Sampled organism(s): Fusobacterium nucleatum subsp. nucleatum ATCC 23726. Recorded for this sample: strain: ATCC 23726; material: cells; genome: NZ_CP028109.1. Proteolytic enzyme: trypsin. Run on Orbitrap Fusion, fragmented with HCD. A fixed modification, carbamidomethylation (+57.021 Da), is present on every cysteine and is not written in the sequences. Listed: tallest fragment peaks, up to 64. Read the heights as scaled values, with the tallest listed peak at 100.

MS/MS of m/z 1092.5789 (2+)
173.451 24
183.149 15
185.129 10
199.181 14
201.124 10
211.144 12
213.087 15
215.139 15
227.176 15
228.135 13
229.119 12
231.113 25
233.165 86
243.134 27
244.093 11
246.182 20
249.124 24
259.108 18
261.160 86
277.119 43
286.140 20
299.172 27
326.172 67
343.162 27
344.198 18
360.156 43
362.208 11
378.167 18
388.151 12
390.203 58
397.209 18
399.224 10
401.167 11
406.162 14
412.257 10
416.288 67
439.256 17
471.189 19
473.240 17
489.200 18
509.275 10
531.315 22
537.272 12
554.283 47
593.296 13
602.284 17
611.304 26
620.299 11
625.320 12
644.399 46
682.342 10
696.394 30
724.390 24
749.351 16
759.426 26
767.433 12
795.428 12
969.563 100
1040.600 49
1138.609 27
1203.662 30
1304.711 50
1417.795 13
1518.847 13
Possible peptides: {"FLEFETITYAPIDLDGIVK": 0.99}
Modified residues: none; Formula: C104H158N20O31; Monoisotopic mass: 2183.1402 Da; Matched intensity: 73%; Bond coverage: 14 of 18; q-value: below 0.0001; Species: Fusobacterium nucleatum; Precursor neutral mass: 2183.143 Da; Order not fixed by the main ion series: F1-L2, P11-I12, G16-I17, V18-K19
Fragment assignments: internal-PI-CO 183.15, internal-ID-CO 201.12, internal-PI 211.14, internal-TI 215.14, internal-ID 229.12, a2 233.17, internal-LE 243.13, y2 246.18, internal-EF-CO 249.12, internal-EF-H2O 259.11, b2 261.16, internal-EF 277.12, internal-LDG 286.14, internal-PID 326.17, internal-FET-H2O 360.16, a3 362.21, internal-FET 378.17, internal-EFE-H2O 388.15, b3 390.20, internal-APID 397.21, internal-LDGI 399.22, internal-DLDG 401.17, internal-EFE 406.16, y4 416.29, internal-PIDL 439.26, a4 509.28, y5 531.32, b4 537.27, internal-PIDLD 554.28, internal-PIDLDG 611.30, y6 644.40, b6-H2O 749.35, y7 759.43, y9 969.56, y10 1040.60, y11 1203.66, y12 1304.71, y13 1417.80, y14 1518.85